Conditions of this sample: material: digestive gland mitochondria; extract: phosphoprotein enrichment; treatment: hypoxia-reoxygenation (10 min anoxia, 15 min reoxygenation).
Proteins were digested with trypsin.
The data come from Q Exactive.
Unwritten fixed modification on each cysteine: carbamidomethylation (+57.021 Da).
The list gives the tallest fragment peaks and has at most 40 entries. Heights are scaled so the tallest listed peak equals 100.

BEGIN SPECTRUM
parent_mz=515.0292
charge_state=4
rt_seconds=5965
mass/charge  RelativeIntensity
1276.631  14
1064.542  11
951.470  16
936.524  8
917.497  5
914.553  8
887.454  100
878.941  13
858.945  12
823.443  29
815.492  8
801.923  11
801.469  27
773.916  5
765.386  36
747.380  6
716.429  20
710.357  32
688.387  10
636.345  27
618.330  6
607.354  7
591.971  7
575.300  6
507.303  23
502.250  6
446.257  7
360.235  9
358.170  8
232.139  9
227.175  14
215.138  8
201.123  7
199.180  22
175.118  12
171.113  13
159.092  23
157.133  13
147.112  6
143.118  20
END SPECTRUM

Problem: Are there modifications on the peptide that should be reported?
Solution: Modifications to report: none.

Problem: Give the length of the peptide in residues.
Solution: 18 amino acid residues.

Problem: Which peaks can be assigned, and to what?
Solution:
mz,ion
175.118,y1 +R
232.139,y2 +G
360.235,y3 +K
507.303,y4 +F
636.345,y5 +E
765.386,y6 +E
951.470,y7 +W
1064.542,y8 +I
1276.631,y10 +PD
801.923,y13^2 +GLR
858.945,y14^2 +N
887.454,y15^2 +G
591.971,y15^3
171.113,b2 +VA
618.330,y5-18
747.380,y6-18
878.941,y15-17^2
607.354,b7-18
143.118,a2
159.092,imm. W

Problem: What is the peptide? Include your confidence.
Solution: VAIGNGLRPDIWEEFKGR
Assignment confidence: 99%

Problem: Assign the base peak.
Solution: Peak at m/z 887.454, assigned y15^2: the last 15 residues (GNGLRPDIWEEFKGR), charge 2+.